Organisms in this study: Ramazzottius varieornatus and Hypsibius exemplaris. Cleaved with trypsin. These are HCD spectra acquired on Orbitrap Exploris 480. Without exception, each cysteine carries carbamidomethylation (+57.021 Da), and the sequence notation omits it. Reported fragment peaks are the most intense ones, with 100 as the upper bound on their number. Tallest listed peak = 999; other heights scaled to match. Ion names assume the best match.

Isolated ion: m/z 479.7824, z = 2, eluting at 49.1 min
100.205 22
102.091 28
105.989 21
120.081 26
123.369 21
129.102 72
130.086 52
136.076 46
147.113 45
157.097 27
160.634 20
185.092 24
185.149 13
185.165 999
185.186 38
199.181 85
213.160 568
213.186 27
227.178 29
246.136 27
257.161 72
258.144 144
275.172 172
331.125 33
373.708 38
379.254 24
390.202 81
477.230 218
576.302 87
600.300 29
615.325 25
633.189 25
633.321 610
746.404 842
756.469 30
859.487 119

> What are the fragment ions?
147.11: y1 +K | 275.17: y2 +Q | 390.20: y3 +D | 477.23: y4 +S | 576.30: y5 +V | 633.32: y6 +G | 746.40: y7 +L | 373.71: y7^2 | 859.49: y8 +L | 213.16: b2 +VL | 129.10: y1-H2O | 130.09: y1-NH3 | 257.16: y2-H2O | 258.14: y2-NH3 | 185.17: a2 | 157.10: internal GV | 199.18: internal LL-CO | 227.18: internal LL | 331.13: internal SDQ

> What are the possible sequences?
  VLLGVSDQK (confidence 0.99)